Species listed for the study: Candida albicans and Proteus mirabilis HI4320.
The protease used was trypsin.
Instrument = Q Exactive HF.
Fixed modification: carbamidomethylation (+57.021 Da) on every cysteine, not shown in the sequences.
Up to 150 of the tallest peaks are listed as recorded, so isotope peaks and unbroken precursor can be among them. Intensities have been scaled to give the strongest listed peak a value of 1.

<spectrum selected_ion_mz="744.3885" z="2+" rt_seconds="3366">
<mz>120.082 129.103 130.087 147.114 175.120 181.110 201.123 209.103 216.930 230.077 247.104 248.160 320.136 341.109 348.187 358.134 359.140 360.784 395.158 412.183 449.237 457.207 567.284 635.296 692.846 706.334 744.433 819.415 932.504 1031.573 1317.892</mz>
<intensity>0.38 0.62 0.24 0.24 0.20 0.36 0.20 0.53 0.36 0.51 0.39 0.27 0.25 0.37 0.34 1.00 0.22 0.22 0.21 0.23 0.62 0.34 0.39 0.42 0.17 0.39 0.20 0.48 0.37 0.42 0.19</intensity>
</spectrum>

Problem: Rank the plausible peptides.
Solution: DNQVVIIAGETGSGK (0.99)

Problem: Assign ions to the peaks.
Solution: 147.114 [y1]; 348.187 [y4]; 449.237 [y5]; 635.296 [y7]; 706.334 [y8]; 819.415 [y9]; 932.504 [y10]; 1031.573 [y11]; 230.077 [b2]; 358.134 [b3]; 457.207 [b4]; 129.103 [y1-18]; 130.087 [y1-17]; 341.109 [b3-17]; 359.140 [b3 M+1]